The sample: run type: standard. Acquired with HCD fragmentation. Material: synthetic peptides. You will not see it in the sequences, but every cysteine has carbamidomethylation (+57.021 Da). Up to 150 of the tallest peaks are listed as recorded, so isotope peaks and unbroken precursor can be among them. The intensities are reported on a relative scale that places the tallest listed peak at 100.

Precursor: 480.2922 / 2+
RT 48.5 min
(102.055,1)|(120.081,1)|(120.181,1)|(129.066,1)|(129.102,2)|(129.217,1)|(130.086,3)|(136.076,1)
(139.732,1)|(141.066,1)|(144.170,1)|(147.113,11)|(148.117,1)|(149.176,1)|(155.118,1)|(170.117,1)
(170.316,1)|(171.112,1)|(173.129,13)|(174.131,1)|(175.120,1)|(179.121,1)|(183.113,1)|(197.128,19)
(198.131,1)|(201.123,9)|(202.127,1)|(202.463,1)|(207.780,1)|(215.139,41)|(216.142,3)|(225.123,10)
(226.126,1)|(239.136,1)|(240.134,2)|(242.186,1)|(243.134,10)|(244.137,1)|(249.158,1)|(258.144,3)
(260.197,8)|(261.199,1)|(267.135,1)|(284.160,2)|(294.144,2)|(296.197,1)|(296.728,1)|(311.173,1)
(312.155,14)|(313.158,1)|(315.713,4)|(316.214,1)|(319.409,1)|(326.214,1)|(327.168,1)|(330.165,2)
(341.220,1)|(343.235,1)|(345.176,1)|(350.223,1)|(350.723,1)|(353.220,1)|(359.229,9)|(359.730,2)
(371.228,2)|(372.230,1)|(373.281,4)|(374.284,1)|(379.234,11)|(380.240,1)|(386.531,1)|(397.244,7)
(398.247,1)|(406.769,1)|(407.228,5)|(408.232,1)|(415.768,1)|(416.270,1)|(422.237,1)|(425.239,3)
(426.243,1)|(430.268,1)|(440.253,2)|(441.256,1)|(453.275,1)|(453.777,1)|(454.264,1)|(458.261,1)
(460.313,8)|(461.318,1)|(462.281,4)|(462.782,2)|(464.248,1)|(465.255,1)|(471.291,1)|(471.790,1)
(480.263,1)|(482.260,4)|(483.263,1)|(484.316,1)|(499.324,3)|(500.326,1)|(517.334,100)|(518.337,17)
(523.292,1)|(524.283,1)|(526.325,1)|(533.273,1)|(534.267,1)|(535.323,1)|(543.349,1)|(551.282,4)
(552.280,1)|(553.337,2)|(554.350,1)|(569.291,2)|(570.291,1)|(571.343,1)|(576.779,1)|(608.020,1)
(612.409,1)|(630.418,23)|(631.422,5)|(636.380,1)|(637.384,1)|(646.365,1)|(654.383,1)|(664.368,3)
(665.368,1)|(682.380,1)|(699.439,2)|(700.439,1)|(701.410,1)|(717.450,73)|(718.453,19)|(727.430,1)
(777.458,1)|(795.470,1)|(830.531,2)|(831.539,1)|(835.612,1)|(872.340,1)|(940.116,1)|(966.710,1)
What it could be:
* ELSLGSLLK (near certain, 99%)
Mods: none | Calculated mass: 958.5699 Da | Share of listed intensity explained: 82% | Backbone bonds with an ion: 8 of 8 | Observed mass: 958.570 Da | Order not shown by the fragments: none
Ion assignments: y1 = 147.113; y2 = 260.197; y3 = 373.281; y4 = 460.313; y5 = 517.334; y6 = 630.418; y6²⁺ = 315.713; y7 = 717.450; y7²⁺ = 359.229; y8 = 830.531; y8²⁺ = 415.768; b2 = 243.134; b3 = 330.165; y1-H2O = 129.102; y1-NH3 = 130.086; y2-H2O = 242.186; y5-H2O = 499.324; y6-H2O = 612.409; y7-H2O = 699.439; y7-H2O²⁺ = 350.223; y8-H2O²⁺ = 406.769; b2-H2O = 225.123; b3-H2O = 312.155; b4-H2O = 425.239; b5-H2O = 482.260; b6-H2O = 569.291; b7-H2O = 682.380; a1 = 102.055; a2 = 215.139; prec-H2O²⁺ = 471.291; int. LG = 171.112; int. LS-CO = 173.129; int. LS-H2O = 183.113; int. LS = 201.123; int. SLG-H2O = 240.134; int. SLG = 258.144; int. SLGS = 345.176; int. LSLG = 371.228; y1+i = 148.117; int. LS-CO+i = 174.131; int. LS+i = 202.127; a2+i = 216.142; b2-H2O+i = 226.126; b2+i = 244.137; y2+i = 261.199; b3-H2O+i = 313.158; y6²⁺+i = 316.214; y7-H2O²⁺+i = 350.723; y7²⁺+i = 359.730; int. LSLG+i = 372.230; y3+i = 374.284; y8²⁺+i = 416.270; b4-H2O+i = 426.243; y4+i = 461.318; prec-H2O²⁺+i = 471.790; b5-H2O+i = 483.263; y5-H2O+i = 500.326; y5+i = 518.337; b6-H2O+i = 570.291; y6+i = 631.422; y7-H2O+i = 700.439; y7+i = 718.453; y8+i = 831.539